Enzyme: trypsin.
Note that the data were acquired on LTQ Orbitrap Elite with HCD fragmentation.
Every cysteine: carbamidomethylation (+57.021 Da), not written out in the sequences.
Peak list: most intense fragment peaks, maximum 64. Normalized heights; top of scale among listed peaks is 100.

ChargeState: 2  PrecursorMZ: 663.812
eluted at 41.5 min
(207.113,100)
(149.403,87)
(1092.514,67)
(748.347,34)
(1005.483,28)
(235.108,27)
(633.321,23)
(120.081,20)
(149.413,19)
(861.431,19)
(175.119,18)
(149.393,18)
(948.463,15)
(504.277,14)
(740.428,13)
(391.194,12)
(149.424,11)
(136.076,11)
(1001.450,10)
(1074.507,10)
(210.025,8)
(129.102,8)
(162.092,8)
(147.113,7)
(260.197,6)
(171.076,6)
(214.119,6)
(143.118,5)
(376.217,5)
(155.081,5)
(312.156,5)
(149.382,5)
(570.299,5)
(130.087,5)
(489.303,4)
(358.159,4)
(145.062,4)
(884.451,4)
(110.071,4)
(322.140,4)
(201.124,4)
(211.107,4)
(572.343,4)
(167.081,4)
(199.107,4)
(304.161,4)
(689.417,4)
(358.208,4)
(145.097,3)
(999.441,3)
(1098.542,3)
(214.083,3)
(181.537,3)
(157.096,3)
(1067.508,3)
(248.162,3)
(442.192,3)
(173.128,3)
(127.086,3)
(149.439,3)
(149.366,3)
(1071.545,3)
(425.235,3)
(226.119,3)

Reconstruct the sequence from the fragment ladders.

The precursor, m/z 663.812 with charge state 2+, has neutral mass 1325.609 Da.

Start at 19.018 (water plus a proton) and follow the y series from the C-terminus:
y1 175.119: +156.101 = R
y2 304.161: +129.042 = E
y3 391.194: +87.033 = S
y4 504.277: +113.083 = L/I
y5 633.321: +129.044 = E
y6 748.347: +115.026 = D
y7 861.431: +113.084 = L/I
y8 948.463: +87.032 = S
y9 1005.483: +57.020 = G
y10 1092.514: +87.031 = S
From: last y ion; to: whole peptide (MH+); difference: 234.10 = possibly A + Y, or F + S, or H + P

b ions: N-terminus first, starting mass one proton (1.007):
b2 235.108: +234.101 = possibly A + Y, or F + S, or H + P
b3 322.140: +87.032 = S

Combined: [234.101]SGSLDELSER. These steps give only the mass of each gap. Mass does not tell L from I, so L stands for either.

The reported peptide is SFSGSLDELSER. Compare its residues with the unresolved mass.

The gap of 234.101 is SF, calculated 234.100.
Peptide mass: 1325.610 Da (calculated).

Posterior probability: 99%
Annotated peaks: a2 = 207.11; y10 = 1092.51; y6 = 748.35; y9 = 1005.48; b2 = 235.11; y5 = 633.32; imm F = 120.08; y7 = 861.43; y1 = 175.12; y8 = 948.46; y4 = 504.28; y3 = 391.19; y10-18 = 1074.51; int. LDE = 358.16; int. SG = 145.06; b3 = 322.14; int. SL = 201.12; y2 = 304.16; int. SL-28 = 173.13